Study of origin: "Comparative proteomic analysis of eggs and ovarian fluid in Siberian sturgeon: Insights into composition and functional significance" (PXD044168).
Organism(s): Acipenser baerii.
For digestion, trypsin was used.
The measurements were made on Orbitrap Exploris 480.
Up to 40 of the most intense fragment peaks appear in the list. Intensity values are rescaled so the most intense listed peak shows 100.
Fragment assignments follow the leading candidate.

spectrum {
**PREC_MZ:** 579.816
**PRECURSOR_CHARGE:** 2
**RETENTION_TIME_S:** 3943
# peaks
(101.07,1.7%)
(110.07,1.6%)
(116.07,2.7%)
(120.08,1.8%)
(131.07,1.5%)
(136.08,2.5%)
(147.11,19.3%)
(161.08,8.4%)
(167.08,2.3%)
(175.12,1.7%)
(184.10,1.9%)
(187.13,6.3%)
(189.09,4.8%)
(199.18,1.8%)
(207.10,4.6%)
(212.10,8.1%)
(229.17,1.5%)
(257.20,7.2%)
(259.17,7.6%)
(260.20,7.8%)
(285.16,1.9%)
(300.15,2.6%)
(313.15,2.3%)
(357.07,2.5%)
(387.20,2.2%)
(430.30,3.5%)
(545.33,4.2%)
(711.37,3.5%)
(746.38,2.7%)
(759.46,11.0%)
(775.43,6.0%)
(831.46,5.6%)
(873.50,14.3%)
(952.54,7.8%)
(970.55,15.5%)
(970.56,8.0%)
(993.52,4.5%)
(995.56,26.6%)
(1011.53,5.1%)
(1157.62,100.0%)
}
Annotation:
260.20,y2
430.30,y4
545.33,y5
759.46,y7
873.50,y8
970.56,y9
189.09,b2
952.54,y9-H2O
Putative IDs:
- TSPNTIDAVIK - probable, 90%
Modified residues: none | Molecular formula: C50H87N13O18 | Monoisotopic mass: 1157.6292 Da | Intensity explained: 19% | Order not shown by the fragments: T1-S2, T5-I6, A8-V9, I10-K11